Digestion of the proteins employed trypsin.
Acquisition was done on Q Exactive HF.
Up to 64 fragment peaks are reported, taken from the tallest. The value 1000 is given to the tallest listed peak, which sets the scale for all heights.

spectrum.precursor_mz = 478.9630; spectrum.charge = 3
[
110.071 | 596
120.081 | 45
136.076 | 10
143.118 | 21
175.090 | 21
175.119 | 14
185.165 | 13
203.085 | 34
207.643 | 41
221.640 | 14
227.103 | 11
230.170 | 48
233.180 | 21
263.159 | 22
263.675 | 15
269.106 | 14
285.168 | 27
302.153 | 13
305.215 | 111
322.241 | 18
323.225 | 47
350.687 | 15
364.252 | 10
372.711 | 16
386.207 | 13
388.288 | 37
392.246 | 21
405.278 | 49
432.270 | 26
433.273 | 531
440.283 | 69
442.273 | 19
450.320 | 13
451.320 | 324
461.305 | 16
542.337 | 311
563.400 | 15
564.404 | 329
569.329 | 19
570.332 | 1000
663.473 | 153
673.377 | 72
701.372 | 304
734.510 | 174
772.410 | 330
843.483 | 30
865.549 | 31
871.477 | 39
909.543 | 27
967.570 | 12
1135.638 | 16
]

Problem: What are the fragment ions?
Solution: 570.332: b2; 110.071: immonium H; 433.273: b1; 772.410: b4; 564.404: y2; 451.320: y1; 542.337: a2; 701.372: b3; 734.510: y4; 663.473: y3; 305.215: intact tag; 673.377: a3; 405.278: a1; 871.477: b5; 203.085: internal-MA; 865.549: y5; 843.483: a5; 175.090: internal-MA-CO; 269.106: internal-HM; 302.153: internal-MAV

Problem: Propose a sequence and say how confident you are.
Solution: [TMTpro]-QHMAVLK[TMTpro]
Posterior probability: 99%
Next best: n/a